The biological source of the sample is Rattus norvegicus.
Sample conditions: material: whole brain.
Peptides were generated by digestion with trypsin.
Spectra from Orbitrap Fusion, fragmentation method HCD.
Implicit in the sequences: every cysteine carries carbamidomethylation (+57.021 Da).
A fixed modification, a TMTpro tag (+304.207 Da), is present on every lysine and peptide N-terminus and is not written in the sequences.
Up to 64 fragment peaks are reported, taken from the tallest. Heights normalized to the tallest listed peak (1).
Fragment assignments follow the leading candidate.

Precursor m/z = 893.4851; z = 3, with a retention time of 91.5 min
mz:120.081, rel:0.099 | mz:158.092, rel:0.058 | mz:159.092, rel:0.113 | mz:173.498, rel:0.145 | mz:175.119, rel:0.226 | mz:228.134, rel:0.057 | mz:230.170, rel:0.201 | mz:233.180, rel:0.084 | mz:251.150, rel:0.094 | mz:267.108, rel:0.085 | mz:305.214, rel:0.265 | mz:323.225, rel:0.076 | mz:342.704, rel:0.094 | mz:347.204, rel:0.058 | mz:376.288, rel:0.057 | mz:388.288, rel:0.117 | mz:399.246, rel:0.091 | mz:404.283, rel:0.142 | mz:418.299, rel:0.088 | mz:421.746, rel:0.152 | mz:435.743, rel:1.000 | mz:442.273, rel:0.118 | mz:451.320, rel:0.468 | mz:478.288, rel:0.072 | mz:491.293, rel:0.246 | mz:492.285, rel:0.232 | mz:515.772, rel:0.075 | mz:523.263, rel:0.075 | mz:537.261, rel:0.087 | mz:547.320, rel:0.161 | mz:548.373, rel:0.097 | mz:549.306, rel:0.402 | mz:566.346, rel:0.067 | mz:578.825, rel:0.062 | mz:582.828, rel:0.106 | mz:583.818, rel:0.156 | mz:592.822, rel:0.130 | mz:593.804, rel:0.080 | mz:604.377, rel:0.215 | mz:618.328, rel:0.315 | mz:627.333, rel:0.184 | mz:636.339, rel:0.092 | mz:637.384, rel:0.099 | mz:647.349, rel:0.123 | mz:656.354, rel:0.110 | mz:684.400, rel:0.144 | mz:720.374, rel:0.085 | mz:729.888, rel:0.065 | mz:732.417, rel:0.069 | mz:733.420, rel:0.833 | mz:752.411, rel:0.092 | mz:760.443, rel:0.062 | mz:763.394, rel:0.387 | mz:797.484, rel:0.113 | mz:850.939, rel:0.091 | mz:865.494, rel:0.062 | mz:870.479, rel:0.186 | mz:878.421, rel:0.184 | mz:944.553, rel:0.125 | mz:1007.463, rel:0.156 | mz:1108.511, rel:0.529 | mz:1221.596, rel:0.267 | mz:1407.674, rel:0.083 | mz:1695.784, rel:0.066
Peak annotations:
- y1 +K, 451.320
- y2 +D, 566.346
- y3 +A, 637.384
- y4 +D, 752.411
- y5 +L, 865.494
- b1 +H, 442.273
- b3 +LE, 684.400
- b3^2, 342.704
- b4 +I, 797.484
- b4^2, 399.246
- b5 +F, 944.553
- b8^2 +HTE, 656.354
- b9^2 +F, 729.888
- b11^2 +QN, 850.939
- b7-H2O^2, 582.828
- b8-H2O^2, 647.349
- immonium F, 120.081
- cleaved tag, 305.214
Sequence: HLEIFHTEFQNLLDADK
Match confidence: 0.99
Mods: only the fixed ones
Error: -1.0 ppm
Intensity explained: 22%
Bond coverage: 12 of 16
From protein: Cullin-1 (Cul1, A0A8I5Y0H0)
Organism: Rattus norvegicus